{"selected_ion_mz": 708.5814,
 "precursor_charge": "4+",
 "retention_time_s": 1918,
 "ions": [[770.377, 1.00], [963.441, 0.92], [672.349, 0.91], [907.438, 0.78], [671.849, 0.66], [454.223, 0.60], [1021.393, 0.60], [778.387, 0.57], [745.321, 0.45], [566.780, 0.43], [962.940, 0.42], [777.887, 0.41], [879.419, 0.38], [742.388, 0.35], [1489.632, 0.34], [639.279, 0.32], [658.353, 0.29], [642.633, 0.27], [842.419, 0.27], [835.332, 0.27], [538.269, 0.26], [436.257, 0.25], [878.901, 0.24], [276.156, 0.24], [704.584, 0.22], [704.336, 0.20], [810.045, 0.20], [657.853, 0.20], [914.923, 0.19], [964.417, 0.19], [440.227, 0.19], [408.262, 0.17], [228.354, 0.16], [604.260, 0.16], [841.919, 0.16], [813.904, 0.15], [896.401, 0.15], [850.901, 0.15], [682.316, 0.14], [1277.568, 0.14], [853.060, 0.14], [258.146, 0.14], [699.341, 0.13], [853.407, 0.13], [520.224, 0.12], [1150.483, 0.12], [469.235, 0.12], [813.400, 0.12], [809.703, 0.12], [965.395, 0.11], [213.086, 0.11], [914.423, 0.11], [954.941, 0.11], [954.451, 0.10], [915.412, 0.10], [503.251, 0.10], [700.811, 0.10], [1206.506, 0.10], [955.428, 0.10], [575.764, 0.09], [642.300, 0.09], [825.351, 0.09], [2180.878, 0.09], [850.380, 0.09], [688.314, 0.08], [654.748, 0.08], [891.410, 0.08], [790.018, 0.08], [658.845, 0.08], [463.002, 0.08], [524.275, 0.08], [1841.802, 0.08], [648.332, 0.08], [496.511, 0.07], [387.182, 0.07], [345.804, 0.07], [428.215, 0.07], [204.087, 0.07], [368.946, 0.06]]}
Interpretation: RAEAPSSAHPAGPIPDAGKGEGEEDEEK
Probability correct: 99%
Modified residues: none
Chemical formula: C117H183N35O47
Calculated mass: 2830.3006 Da
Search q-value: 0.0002
Protein match: Ras and Rab interactor 3 (Rin3, P59729)
Precursor neutral mass: 2830.296 Da
Matched peaks:
ion	m/z
y2	276.156
y4	520.224
y7	835.332
y9	1021.393
y11	1206.506
y12	1277.568
y12++	639.279
y14	1489.632
y14++	745.321
y16++	850.380
y17++	878.901
y18++	914.423
y19++	962.940
y19+++	642.300
b7	699.341
b8	770.377
b9	907.438
b9++	454.223
b11++	538.269
b12++	566.780
b14++	671.849
b16++	777.887
b17++	813.400
b18++	841.919
b25+++	809.703
y2-H2O	258.146
y3-H2O	387.182
b7-NH3	682.316
a8	742.388
precursor-NH3++++	704.336
PD internal	213.086
PAGPI internal	436.257
b14++ isotope	672.349
precursor-NH3++++ isotope	704.584
b16++ isotope	778.387
b17++ isotope	813.904
b18++ isotope	842.419
y18++ isotope	914.923
y19++ isotope	963.441

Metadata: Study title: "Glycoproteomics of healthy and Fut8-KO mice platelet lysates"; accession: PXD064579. Species sampled: Mus musculus. The study checks by N-glycoproteomics whether knocking out Fut8, the enzyme that adds core fucose, removes core fucosylation from mouse platelet proteins. Platelet lysates from healthy wild-type mice (n = 3) and Fut8 knockout mice (n = 3) were compared. Platelet lysate proteins reduced, alkylated, trypsin digested, desalted on R3-C18 SPE, glycopeptides enriched by ZIC-HILIC-C8 SPE; nanoLC C18 75 min gradient, Orbitrap Exploris 480 positive mode DDA top10 HCD. Recorded for this sample: material: platelet lysate; extract: HILIC glycopeptide enrichment of tryptic peptides. Enzymatic digestion was performed using trypsin. Fragmentation: HCD; instrument: Orbitrap Exploris 480.